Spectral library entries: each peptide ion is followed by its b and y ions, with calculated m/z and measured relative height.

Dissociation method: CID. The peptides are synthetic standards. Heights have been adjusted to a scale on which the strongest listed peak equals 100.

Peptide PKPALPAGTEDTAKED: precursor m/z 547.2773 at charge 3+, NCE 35
• 197.626	3 "b4 2+"
• 226.155	42 "b2"
• 231.613	15 "y4 2+"
• 254.168	4 "b5 2+"
• 263.087	12 "y2"
• 282.137	12 "y5 2+"
• 302.694	1 "b6 2+"
• 323.208	3 "b3"
• 338.213	17 "b7 2+"
• 339.651	4 "y6 2+"
• 366.724	7 "b8 2+"
• 391.182	19 "y3"
• 394.245	17 "b4"
• 404.172	4 "y7 2+"
• 417.248	18 "b9 2+"
• 454.696	19 "y8 2+"
• 462.219	29 "y4"
• 481.769	69 "b10 2+"
• 483.207	18 "y9 2+"
• 507.329	60 "b5"
• 518.725	29 "y10 2+"
• 539.282	100 "b11 2+"
• 563.267	33 "y5"
• 567.251	89 "y11 2+"
• 589.806	8 "b12 2+"
• 604.382	7 "b6"
• 623.794	11 "y12 2+"
• 625.325	14 "b13 2+"
• 675.419	21 "b7"
• 678.294	67 "y6"
• 689.372	64 "b14 2+"
• 707.838	43 "y14 2+"
• 732.440	17 "b8"
• 753.894	75 "b15 2+"
• 771.886	15 "y15 2+"
• 807.337	31 "y7"
• 833.488	10 "b9"
• 908.384	6 "y8"
• 962.531	1 "b10"
• 965.406	25 "y9"
• 1036.443	4 "y10"
• 1133.496	4 "y11"

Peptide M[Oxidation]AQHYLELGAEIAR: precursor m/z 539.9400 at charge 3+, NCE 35
• 246.156	7 "y2"
• 308.674	2 "y6 2+"
• 347.138	5 "b3"
• 359.240	21 "y3"
• 365.216	21 "y7 2+"
• 380.676	5 "b6 2+"
• 429.738	5 "y8 2+"
• 445.197	40 "b7 2+"
• 484.197	5 "b4"
• 486.280	5 "y9 2+"
• 488.283	43 "y4"
• 501.739	100 "b8 2+"
• 530.250	67 "b9 2+"
• 559.320	36 "y5"
• 565.769	26 "b10 2+"
• 616.341	88 "y6"
• 630.290	45 "b11 2+"
• 636.341	2 "y11 2+"
• 647.261	5 "b5"
• 686.832	24 "b12 2+"
• 700.370	7 "y12 2+"
• 722.350	17 "b13 2+"
• 729.425	14 "y7"
• 760.345	7 "b6"
• 858.468	5 "y8"
• 889.387	36 "b7"
• 1002.471	5 "b8"